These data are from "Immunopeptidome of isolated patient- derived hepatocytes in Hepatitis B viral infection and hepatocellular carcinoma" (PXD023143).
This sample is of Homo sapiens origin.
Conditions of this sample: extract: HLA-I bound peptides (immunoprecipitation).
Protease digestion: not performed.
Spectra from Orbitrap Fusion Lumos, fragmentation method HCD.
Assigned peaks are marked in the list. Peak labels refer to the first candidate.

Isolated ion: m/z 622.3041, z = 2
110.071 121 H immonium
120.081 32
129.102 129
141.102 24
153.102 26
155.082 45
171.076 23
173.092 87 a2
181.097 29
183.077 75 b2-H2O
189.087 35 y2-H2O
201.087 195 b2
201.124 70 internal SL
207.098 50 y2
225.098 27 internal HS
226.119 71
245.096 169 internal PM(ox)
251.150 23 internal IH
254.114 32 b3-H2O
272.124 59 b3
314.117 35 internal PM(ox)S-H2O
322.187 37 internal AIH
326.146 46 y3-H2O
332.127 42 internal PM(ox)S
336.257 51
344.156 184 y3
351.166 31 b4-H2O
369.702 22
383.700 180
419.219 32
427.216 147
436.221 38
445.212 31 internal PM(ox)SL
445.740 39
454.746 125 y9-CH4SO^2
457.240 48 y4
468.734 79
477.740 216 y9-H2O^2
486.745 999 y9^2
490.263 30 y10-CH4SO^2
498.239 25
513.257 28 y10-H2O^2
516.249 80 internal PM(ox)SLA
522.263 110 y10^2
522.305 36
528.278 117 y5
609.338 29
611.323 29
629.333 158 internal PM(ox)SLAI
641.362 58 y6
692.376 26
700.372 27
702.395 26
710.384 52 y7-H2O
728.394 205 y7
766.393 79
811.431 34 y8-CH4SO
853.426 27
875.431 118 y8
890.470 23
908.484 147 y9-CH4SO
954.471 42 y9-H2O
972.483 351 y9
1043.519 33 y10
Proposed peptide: EAAPM(ox)SLAIHST (0.99)
Mods: oxidation on M5
Chemical formula: C52H86N14O19S
Calculated mass: 1242.5914 Da
Precursor error: +1.8 ppm
Matched intensity: 77%
Backbone bonds with an ion: 9 of 11
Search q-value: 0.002
Stretches of unproven order: E1-A2, S11-T12